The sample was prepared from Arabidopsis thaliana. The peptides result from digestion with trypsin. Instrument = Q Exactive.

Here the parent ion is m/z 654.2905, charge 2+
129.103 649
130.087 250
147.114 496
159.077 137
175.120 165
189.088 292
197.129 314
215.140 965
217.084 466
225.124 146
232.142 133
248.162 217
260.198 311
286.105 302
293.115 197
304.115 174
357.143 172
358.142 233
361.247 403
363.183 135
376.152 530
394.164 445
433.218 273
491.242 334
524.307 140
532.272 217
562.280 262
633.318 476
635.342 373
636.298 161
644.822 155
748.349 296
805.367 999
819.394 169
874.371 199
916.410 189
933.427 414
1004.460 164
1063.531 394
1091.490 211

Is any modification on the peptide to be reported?
Modifications to report: none.

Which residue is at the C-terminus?
Arginine, symbol R.

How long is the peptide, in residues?
14 residues.

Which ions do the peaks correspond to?
175.12 is y1 +R, 232.14 is y2 +G, 363.18 is y3 +M, 491.24 is y5 +GA, 562.28 is y6 +A, 633.32 is y7 +A, 748.35 is y8 +D, 805.37 is y9 +G, 933.43 is y10 +Q, 1004.46 is y11 +A, 1091.49 is y12 +S, 217.08 is b2 +SE, 304.12 is b3 +S, 286.11 is b3-18, 357.14 is b4-18, 189.09 is a2, 159.08 is int(SA)

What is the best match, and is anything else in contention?
SESAQGDAAGAMGR (confidence 0.99)

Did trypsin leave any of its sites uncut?
No.

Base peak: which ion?
At m/z 805.367: y9, corresponding to the last 9 residues (GDAAGAMGR), charge 1+.

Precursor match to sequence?
The error is +7.1 ppm relative to the theoretical m/z of 654.2859.